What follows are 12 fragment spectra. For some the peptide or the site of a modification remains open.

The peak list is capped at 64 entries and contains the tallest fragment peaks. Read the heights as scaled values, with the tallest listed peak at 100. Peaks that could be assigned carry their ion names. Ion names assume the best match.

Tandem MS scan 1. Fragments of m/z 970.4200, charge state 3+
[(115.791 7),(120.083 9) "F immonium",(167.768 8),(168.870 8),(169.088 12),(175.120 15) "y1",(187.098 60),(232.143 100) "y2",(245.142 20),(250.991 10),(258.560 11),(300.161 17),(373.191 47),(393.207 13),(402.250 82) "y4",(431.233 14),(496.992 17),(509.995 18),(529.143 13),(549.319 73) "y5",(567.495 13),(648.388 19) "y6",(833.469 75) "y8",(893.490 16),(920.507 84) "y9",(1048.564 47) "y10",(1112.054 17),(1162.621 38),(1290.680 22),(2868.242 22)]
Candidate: C(+57.02)DNSSM(+15.99)SLQMGYTQGANQSGQVFGLGR
How sure: 45%
Lower-ranked matches: C(+57.02)DNSSMSLQM(+15.99)GYTQGANQSGQVFGLGR (45%)

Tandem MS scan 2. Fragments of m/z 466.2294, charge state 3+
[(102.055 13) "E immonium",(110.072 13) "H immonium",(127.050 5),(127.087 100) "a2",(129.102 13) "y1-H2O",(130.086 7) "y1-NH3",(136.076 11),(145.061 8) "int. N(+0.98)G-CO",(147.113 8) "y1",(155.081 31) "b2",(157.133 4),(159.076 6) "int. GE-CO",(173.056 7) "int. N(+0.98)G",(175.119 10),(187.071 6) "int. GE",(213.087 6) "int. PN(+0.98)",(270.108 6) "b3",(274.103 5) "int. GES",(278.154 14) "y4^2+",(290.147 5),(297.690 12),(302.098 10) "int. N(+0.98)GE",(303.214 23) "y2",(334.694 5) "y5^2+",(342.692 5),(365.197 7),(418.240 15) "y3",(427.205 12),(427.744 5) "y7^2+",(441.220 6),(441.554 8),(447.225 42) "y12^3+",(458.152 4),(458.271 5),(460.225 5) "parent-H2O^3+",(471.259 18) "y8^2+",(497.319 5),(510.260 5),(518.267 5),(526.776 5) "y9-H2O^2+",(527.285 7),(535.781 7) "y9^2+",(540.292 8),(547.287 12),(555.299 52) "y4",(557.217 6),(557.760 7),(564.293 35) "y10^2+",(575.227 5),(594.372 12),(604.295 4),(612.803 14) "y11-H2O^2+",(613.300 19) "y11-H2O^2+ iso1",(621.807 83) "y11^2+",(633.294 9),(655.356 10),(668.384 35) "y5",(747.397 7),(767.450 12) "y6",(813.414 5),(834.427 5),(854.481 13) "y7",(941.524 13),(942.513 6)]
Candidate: GPN(+0.98)GESSVIHDRK
How sure: 99%
Modifications: deamidation on N3

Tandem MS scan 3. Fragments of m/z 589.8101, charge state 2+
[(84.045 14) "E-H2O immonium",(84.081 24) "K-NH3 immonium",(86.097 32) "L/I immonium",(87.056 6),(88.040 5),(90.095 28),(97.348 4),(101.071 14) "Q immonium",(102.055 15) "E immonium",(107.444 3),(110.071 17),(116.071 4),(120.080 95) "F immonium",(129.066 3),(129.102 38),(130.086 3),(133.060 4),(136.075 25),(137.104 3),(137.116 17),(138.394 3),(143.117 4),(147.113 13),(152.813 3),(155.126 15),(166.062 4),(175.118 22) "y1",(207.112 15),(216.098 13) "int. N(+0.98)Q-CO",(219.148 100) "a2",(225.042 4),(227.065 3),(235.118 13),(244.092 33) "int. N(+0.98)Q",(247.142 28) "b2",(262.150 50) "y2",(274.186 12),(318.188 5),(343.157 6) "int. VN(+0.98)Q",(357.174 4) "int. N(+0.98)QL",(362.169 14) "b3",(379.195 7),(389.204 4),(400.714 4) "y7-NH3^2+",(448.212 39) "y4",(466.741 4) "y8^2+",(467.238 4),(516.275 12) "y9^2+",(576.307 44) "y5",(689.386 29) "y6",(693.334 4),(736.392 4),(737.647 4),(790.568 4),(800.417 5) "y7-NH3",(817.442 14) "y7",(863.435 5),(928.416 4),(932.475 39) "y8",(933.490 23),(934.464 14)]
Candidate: FVN(+0.98)QLKGESR
How sure: 99%
Modifications: deamidation on N3

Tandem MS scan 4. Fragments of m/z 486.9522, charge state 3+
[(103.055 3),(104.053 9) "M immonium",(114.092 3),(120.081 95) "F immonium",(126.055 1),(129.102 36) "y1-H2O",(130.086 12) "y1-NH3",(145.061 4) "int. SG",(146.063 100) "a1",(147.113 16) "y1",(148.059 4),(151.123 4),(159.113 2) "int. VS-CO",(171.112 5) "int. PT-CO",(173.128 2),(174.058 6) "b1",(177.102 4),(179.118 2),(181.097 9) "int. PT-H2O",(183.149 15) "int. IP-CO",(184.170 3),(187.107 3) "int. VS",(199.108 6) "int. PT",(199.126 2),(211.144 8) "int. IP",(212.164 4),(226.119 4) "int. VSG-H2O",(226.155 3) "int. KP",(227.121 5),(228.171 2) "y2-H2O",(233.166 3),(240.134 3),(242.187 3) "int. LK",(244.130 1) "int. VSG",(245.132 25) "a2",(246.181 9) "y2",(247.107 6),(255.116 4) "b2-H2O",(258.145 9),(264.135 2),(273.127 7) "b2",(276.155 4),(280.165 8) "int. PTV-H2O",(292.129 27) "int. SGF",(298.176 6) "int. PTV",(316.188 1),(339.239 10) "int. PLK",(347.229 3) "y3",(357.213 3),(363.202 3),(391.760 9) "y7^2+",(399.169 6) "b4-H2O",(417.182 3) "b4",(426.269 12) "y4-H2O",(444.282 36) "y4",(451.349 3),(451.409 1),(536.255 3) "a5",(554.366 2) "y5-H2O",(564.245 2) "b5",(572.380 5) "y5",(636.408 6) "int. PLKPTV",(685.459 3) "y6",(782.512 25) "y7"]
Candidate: (+42.01)-MVSGFIPLKPTVK
How sure: 99%
Modifications: acetylation on the N-terminus

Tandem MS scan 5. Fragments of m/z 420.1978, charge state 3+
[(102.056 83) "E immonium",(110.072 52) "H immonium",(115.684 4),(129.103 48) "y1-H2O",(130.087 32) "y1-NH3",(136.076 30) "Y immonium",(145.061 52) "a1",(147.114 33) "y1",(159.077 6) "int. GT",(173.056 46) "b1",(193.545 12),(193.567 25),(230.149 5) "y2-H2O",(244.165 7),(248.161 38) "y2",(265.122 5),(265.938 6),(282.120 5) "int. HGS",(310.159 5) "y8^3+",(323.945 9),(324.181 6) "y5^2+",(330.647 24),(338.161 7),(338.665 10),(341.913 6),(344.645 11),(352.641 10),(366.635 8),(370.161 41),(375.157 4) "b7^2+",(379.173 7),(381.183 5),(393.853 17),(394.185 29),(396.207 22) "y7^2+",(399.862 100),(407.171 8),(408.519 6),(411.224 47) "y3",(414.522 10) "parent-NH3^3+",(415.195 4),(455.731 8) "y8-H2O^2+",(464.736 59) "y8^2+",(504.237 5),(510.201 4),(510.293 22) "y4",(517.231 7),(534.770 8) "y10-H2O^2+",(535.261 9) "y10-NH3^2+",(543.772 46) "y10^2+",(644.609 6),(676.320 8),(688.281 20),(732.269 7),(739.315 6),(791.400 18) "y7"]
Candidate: (+43.01)-EGTHGSHVYTK
How sure: 99%
Modifications: carbamylation on the N-terminus

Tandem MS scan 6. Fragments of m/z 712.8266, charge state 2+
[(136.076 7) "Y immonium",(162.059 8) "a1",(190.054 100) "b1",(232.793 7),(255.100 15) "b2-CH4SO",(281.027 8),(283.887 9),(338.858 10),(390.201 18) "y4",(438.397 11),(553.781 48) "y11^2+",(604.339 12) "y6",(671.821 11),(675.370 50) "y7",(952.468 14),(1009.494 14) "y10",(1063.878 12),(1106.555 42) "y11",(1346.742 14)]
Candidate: (+42.01)-M(+15.99)EPGNYATLDGAK
How sure: 99%
Modifications: acetylation on the N-terminus and oxidation on M1

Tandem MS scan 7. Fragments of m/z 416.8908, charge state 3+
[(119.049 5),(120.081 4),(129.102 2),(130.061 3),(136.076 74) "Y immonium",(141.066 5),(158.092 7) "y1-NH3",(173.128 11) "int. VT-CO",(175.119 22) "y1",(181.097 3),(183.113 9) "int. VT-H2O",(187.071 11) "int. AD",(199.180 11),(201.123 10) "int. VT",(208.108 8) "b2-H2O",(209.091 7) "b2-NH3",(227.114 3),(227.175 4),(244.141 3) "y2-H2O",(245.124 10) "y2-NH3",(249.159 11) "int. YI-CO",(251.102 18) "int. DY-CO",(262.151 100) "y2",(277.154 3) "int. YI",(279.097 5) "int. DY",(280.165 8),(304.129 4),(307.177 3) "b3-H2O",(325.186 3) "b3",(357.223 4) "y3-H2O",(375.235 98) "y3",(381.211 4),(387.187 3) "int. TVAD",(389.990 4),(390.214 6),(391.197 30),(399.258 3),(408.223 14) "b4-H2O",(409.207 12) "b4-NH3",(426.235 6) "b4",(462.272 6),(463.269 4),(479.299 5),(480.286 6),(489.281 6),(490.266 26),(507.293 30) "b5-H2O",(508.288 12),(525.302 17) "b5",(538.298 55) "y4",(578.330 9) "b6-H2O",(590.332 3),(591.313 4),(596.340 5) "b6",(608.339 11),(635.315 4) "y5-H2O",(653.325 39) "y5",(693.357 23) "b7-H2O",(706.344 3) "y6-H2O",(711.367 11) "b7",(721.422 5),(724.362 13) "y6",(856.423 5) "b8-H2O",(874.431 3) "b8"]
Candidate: QPVTVADYISR
How sure: 99%
Modifications: none

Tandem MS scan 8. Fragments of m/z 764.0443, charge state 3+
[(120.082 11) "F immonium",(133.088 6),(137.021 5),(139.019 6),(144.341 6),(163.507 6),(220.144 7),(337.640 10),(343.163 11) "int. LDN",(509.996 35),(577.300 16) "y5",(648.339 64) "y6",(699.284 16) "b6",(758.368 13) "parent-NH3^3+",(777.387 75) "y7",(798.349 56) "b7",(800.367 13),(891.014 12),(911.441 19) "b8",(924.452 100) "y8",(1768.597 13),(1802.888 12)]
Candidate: HDM(+15.99)IGEVILDNLFEASDLSR
How sure: 90%
Modifications: oxidation on M3

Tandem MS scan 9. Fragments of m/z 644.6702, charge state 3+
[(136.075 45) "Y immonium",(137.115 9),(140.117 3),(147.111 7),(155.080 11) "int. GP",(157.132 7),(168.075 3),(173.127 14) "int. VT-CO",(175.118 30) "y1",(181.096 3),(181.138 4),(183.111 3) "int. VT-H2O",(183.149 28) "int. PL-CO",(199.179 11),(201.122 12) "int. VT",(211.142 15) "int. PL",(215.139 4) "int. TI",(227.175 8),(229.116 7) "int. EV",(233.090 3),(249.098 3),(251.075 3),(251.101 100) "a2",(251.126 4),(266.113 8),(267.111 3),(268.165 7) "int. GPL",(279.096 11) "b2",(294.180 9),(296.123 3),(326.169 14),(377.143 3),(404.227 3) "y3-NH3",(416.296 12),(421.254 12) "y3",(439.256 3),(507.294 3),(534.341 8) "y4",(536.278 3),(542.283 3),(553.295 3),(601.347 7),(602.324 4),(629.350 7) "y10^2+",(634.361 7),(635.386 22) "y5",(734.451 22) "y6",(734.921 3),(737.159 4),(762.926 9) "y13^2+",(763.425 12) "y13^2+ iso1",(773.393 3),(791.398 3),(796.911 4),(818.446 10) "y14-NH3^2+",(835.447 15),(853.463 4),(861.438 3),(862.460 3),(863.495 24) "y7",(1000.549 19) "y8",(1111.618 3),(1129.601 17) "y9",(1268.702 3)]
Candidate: DYQGPLKEHEVTIFVR at M+1
How sure: 90%
Modifications: none

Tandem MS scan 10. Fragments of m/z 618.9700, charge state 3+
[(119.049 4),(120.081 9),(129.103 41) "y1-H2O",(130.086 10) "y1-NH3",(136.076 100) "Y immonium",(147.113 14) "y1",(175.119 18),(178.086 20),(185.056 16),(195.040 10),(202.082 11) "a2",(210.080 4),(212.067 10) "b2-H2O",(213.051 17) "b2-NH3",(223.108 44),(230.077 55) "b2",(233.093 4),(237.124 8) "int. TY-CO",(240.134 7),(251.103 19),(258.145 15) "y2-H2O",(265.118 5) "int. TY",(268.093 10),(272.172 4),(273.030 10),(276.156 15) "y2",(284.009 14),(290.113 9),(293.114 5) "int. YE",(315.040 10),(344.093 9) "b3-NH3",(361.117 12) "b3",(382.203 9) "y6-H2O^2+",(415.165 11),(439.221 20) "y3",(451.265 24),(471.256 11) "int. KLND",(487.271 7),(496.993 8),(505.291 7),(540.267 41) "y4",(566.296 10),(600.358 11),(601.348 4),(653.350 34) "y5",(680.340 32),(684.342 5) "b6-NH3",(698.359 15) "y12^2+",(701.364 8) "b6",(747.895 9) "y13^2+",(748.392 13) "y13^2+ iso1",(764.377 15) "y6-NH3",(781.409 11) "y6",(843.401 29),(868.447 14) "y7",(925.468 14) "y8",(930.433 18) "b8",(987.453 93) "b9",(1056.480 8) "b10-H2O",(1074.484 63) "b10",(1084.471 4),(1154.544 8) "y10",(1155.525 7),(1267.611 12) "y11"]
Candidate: DNMVKLNDGSQITYEK
How sure: 99%
Modifications: none

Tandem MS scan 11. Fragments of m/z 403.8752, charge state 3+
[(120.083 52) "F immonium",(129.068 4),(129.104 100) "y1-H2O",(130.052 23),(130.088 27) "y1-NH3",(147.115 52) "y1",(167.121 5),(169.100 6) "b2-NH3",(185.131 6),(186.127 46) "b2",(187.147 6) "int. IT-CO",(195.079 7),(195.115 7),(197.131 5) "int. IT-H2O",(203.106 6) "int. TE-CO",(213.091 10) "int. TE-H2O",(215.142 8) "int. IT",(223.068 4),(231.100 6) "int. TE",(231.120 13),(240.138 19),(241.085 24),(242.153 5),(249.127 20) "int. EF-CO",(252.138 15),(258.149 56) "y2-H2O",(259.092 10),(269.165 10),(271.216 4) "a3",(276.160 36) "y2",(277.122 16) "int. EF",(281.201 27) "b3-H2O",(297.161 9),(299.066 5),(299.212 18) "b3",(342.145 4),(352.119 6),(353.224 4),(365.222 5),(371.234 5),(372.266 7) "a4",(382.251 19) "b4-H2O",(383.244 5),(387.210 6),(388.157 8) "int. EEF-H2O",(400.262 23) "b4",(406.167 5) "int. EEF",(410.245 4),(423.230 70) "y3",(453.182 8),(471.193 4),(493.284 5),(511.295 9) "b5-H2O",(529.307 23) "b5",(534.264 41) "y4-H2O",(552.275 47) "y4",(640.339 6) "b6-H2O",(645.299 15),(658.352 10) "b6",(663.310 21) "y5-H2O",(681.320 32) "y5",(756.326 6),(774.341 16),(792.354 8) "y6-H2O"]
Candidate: GKITEEEFEK
How sure: 99%
Modifications: none

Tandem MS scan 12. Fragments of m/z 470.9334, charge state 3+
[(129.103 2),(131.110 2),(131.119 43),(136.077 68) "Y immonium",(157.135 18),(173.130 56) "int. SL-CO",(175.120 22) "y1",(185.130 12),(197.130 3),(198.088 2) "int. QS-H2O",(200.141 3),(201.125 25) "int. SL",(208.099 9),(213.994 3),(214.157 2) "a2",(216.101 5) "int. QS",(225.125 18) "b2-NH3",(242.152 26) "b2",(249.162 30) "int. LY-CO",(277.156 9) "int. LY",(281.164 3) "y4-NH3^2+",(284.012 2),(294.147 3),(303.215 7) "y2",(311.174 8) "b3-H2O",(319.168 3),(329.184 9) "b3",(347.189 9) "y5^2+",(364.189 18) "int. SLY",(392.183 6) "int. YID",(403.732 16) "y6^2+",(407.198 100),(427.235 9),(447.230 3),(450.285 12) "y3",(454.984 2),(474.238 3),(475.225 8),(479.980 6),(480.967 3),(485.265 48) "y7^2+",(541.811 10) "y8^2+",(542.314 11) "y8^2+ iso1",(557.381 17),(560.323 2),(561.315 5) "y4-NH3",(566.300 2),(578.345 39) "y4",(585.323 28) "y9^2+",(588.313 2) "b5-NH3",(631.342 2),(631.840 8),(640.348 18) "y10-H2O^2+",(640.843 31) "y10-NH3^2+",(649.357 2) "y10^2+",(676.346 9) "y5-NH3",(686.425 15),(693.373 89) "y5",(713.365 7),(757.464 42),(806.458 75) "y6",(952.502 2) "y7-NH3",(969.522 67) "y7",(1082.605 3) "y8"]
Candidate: LQSLYIDQFKR
How sure: 99%
Modifications: none

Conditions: Source species: Homo sapiens. The digestion used trypsin. MS2 fragmentation method: HCD.